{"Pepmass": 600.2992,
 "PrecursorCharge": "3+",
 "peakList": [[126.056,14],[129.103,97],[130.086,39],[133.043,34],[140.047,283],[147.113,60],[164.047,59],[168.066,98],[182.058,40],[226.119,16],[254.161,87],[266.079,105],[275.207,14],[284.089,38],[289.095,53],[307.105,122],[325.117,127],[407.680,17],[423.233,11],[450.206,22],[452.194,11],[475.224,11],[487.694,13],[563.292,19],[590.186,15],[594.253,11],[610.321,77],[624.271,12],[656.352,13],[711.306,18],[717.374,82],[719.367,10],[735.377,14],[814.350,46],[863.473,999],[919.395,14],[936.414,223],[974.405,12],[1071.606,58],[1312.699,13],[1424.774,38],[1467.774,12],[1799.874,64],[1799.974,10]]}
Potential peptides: {"PQSHLSNGDPRPPPGDK": "highly likely"}
PTMs: none
Elemental formula: C76H119N25O26
Error: -0.0 ppm
Intensity explained: 53%
Bond coverage: 6 of 16
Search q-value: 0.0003
Organism: Nematostella vectensis
Measured neutral mass: 1797.876 Da
Order not fixed by the main ion series: P1-Q2, S3-H4, S6-D9, P10-R11, P12-D16
Peak labels: 129.103 = y(1)-H2O+ | 130.086 = y(1)-NH3+ | 147.113 = y(1)+ | 226.119 = b(2)+ | 254.161 = internal PR | 423.233 = y(8)-H2O++ | 450.206 = b(4)+ | 563.292 = b(5)+ | 610.321 = y(6)+ | 863.473 = y(8)+ | 919.395 = b(9)-NH3+ | 936.414 = b(9)+

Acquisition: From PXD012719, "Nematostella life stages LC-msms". Species: Nematostella vectensis. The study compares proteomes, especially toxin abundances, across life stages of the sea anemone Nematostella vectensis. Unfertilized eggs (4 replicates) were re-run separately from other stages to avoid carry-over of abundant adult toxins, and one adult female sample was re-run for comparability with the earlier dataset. Eggs dejellied with cysteine; lysis in 8 M urea/ammonium bicarbonate, DTT/iodoacetamide, trypsin digestion, C18 StageTip desalting; nanoUHPLC 180-min gradient on 50 cm PepMap C18, Q Exactive Plus, data-dependent top-15 HCD. The proteins had been digested by trypsin. The peak lists were processed by MaxQuant, which moves fragments of known charge to their 1+ m/z.